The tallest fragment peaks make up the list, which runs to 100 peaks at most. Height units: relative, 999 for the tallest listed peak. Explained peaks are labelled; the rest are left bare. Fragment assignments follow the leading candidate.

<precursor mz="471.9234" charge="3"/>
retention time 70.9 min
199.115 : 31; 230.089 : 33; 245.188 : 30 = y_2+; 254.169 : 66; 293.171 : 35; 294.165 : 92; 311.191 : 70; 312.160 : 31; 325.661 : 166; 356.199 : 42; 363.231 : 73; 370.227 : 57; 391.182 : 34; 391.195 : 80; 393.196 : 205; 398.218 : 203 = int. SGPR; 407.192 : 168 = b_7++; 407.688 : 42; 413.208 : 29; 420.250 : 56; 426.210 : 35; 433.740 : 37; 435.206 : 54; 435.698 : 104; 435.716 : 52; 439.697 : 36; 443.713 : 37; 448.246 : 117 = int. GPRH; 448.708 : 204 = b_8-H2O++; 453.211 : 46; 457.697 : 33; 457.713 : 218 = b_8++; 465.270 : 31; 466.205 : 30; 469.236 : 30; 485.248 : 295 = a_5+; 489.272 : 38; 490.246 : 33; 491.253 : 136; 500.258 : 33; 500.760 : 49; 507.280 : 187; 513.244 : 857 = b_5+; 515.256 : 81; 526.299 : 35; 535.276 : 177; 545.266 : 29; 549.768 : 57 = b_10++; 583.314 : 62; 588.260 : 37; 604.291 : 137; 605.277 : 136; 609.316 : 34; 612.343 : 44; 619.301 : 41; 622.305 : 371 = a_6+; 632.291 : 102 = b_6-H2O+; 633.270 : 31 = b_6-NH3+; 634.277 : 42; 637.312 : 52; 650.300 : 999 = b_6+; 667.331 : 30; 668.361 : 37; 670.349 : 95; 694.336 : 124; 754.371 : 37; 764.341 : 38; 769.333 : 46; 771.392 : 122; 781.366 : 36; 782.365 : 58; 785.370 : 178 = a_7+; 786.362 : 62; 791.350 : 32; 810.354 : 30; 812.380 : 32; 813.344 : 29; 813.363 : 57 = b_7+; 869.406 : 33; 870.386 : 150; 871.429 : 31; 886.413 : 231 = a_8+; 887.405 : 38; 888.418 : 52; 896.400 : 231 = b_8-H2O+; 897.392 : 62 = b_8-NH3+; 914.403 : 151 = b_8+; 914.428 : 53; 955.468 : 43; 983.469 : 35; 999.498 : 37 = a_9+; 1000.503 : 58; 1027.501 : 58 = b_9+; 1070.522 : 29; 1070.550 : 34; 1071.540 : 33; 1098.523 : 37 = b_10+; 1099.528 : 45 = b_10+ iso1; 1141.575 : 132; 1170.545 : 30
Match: DSGPRHYTIAALL (secure, 99%)
Modified residues: none; Elemental formula: C63H100N18O19; Theoretical neutral mass: 1412.7412 Da; Measured neutral mass: 1412.748 Da; Specificity: one end was not made by the enzyme

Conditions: Sample details: organism: adeno-associated virus (recombinant vector); strain: AAV serotype 5; material: purified recombinant AAV vector preparation. Peptides were produced with Asp-N as the protease. The measurements were made on timsTOF fleX MALDI-2.